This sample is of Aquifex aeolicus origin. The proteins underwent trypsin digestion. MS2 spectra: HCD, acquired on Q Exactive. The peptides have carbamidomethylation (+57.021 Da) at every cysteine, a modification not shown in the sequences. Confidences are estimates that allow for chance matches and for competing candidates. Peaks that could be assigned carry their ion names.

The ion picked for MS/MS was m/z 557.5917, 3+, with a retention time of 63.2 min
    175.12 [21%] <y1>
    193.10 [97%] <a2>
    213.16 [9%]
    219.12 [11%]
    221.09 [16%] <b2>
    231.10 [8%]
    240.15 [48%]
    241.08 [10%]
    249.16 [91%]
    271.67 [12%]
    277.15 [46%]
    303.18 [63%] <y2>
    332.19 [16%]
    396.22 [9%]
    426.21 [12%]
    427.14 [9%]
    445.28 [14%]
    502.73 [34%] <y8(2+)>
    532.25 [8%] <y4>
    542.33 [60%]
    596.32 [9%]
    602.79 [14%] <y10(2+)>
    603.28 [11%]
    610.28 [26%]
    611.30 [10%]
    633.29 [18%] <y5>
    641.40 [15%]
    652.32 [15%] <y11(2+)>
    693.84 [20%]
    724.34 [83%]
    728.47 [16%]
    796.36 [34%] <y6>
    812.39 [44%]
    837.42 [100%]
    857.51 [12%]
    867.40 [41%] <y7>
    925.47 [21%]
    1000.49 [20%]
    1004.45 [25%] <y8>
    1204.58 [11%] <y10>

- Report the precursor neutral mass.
  1669.753 Da = 3 × (m/z − 1.00728).

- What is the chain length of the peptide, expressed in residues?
  14 residues.

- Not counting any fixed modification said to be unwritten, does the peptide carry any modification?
  Yes; oxidation on M3.

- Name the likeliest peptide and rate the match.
  GYM(+15.99)VTVHAYTNDQR - 0.99